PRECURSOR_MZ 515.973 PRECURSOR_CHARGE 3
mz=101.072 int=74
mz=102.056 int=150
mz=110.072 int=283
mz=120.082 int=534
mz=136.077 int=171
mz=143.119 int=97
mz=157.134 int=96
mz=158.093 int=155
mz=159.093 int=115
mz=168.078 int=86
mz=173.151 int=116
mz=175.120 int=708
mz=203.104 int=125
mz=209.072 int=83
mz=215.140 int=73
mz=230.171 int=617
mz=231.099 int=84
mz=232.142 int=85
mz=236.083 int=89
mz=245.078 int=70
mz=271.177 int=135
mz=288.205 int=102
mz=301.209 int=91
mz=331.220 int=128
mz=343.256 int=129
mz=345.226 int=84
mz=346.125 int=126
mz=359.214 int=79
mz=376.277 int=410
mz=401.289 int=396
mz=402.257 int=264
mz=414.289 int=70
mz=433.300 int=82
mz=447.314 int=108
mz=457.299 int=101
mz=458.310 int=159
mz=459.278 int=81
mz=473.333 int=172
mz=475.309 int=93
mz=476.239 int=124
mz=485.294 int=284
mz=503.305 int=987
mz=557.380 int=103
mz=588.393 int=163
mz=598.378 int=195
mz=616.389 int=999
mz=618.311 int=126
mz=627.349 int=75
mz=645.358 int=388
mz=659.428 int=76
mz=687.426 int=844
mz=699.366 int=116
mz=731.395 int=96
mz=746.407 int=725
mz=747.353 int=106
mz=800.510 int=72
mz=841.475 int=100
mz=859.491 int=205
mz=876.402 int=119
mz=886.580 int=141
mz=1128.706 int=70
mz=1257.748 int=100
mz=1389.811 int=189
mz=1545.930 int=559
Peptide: (tmt)-TATLALTEDLIR (prob. 99%)
Backbone bonds with an ion: 10 of 11
Protein's organism: Cupriavidus necator
Order not fixed by the main ion series: E8-D9
Labelled peaks:
y1+	175.120
y2+	288.205
y3+	401.289
y5+	645.358
y6+	746.407
y7+	859.491
b1+	331.220
b2+	402.257
b3+	503.305
b4+	616.389
b5+	687.426
b6+	800.510
y1-NH3+	158.093
y2-NH3+	271.177
y5-H2O+	627.349
y7-H2O+	841.475
b3-H2O+	485.294
b4-H2O+	598.378
a3+	475.309
a4+	588.393
a5+	659.428
int TE-CO	203.104
int TL	215.140
int TE	231.099
int ED	245.078
int TED	346.125
imm. E	102.056
tag ion	230.171

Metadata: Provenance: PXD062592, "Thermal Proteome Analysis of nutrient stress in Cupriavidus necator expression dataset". Sampled organism(s): Cupriavidus necator H16. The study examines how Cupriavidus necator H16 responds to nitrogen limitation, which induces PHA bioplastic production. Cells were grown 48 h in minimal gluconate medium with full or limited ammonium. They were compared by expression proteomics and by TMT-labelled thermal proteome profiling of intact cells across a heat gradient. The proteins had been digested by trypsin. Mass spectrometer: Q Exactive. Processing: isotope clusters collapsed and converted to charge 1; other peaks left as measured.